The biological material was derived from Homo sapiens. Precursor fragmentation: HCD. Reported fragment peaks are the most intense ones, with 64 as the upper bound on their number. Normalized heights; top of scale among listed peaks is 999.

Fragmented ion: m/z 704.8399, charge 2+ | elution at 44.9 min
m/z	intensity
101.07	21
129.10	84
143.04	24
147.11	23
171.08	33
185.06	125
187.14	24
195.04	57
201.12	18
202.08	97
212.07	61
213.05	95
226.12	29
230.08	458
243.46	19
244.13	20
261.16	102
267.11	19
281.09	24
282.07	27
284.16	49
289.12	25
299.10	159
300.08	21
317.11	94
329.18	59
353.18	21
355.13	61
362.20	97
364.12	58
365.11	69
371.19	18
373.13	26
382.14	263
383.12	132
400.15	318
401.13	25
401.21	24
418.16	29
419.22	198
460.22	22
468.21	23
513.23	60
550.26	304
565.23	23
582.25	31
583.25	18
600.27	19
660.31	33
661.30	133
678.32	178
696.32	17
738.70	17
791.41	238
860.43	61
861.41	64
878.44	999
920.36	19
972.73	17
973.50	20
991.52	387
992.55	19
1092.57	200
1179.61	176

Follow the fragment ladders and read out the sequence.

Since the precursor at m/z 704.8399 has charge 2+, its neutral mass is 1407.665 Da.

We read the y series from the C-terminus, starting from water plus a proton (19.018):
y1 147.11: +128.09 = K
y2 261.16: +114.05 = N
y3 362.20: +101.04 = T
y4 419.22: +57.02 = G
y5 550.26: +131.04 = M
y6 678.32: +128.06 = Q
y7 791.41: +113.09 = L/I
y8 878.44: +87.03 = S
y9 991.52: +113.08 = L/I
y10 1092.57: +101.05 = T
y11 1179.61: +87.04 = S
Delta (MH+ - last y): 229.06 = a gap consistent with D + N

Reading from the N-terminal end, the b series starts at a proton (1.007):
b2 230.08: +229.07 = a gap consistent with D + N
b3 317.11: +87.03 = S
b4 418.16: +101.05 = T

Combined: <229.07>STLSLQMGTNK. These steps give only the mass of each gap. Each L may be isoleucine.

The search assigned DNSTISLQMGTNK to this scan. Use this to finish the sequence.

The gap of 229.07 is DN, calculated 229.070.
Total: 1407.666 Da calculated, 1407.665 Da from the precursor.

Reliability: confident
Fragment assignments:
101.07 Q immonium
129.10 y1-H2O
147.11 y1
201.12 IS internal
202.08 a2
212.07 b2-H2O
213.05 b2-NH3
230.08 b2
244.13 y2-NH3
261.16 y2
289.12 a3
299.10 b3-H2O
300.08 b3-NH3
317.11 b3
329.18 SLQ internal
362.20 y3
400.15 b4-H2O
401.21 y4-H2O
418.16 b4
419.22 y4
460.22 SLQM internal
513.23 b5-H2O
550.26 y5
660.31 y6-H2O
661.30 y6-NH3
678.32 y6
696.32 parent-NH3^2
791.41 y7
860.43 y8-H2O
861.41 y8-NH3
878.44 y8
991.52 y9
1092.57 y10
1179.61 y11